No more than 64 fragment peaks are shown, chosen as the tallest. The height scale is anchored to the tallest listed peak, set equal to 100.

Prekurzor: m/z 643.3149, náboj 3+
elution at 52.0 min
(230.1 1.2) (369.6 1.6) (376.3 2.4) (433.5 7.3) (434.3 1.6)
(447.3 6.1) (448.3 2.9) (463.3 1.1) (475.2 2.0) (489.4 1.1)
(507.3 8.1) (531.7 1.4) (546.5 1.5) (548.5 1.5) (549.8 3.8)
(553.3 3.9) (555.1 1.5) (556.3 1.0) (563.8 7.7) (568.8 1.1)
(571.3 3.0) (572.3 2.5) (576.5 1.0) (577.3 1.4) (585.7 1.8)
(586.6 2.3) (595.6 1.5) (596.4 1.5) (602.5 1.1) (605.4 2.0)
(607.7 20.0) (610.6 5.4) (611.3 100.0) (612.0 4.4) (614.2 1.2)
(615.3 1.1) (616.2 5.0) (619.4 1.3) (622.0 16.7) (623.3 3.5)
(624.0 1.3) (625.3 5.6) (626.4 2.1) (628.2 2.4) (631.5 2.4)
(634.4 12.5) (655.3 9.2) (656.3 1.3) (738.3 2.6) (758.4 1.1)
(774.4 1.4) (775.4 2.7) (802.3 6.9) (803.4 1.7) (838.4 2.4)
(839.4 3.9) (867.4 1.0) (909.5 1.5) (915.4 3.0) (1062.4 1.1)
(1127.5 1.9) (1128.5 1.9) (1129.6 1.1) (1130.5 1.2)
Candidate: (tmt)-DAHGQQM(ox)IFPYYGR, secure
Modifications: a TMT 6/10/11-plex tag on the N-terminus and oxidation on M7
Elemental formula: C84[13C]4H127N22[15N]O24S
Intensity explained: 15%
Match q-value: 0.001
Protein: Neurogenic locus notch homolog protein 1 (NOTCH1, P46531)
Position in protein: 1609-1622
Species: Homo sapiens
Measured neutral mass: 1926.923 Da
Explained peaks: 655.3 is y5, 802.3 is y6, 915.4 is y7, 553.3 is b3, 738.3 is b5, 507.3 is b7 2+, 563.8 is b8 2+, 838.4 is a6, 656.3 is y5 isotope, 803.4 is y6 isotope

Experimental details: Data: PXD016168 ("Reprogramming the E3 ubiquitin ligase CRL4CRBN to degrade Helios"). The sample analysed here came from Homo sapiens. Sample conditions: run type: fraction series; strain: Jurkat; material: cells; health: T-cell acute lymphoblastic leukemia cell line; time: 4 hours; tmt channels: vehicle (DMSO) x3, ALV1 1 µM, ALV2 1 µM; fraction: 5. Enzyme: trypsin. Precursors were fragmented using CID; instrument: Orbitrap Fusion Lumos. Fragment masses are of low resolution, good to about 0.5 m/z.